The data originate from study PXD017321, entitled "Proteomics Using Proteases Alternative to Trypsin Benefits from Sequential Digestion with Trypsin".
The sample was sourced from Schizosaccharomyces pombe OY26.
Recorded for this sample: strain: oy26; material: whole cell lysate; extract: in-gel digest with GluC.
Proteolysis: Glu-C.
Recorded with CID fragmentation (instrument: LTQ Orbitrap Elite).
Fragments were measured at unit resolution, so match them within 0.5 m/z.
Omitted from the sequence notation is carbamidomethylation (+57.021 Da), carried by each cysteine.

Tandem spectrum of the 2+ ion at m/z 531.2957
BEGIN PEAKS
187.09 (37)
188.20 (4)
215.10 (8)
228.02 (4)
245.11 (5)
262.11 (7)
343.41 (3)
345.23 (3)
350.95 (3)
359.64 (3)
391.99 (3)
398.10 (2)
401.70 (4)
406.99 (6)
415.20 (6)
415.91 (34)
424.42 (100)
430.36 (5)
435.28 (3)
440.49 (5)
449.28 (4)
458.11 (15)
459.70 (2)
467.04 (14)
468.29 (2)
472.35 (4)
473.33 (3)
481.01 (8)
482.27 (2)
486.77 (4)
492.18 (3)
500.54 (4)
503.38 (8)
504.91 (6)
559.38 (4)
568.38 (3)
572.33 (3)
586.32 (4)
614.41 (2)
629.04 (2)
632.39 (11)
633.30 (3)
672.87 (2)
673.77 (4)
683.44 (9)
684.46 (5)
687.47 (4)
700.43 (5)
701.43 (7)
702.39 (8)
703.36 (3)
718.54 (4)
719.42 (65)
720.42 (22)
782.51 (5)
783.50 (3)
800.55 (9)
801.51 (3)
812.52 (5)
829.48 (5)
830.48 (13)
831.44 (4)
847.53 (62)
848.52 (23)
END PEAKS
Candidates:
#1 TIKSEKLNE 99%
Chemical formula: C45H80N12O17 | Error: +0.4 ppm | Intensity explained: 72% | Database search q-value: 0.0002 | Species: Schizosaccharomyces pombe | Precursor neutral mass: 1060.577 Da | Order not fixed by the main ion series: none
Fragment matches:
a2 187.09
b2 215.10
y2-NH3 245.11
y2 262.11
b3 343.41
y7^2 424.42
b4 430.36
b8^2 458.11
y8^2 481.01
y4 503.38
b5 559.38
y5-H2O 614.41
y5 632.39
y5+i 633.30
b6 687.47
y6-H2O 701.43
y6-NH3 702.39
y6-NH3+i 703.36
y6 719.42
y6+i 720.42
b7-H2O 782.51
b7 800.55
b7+i 801.51
y7-H2O 829.48
y7-NH3 830.48
y7-NH3+i 831.44
y7 847.53
y7+i 848.52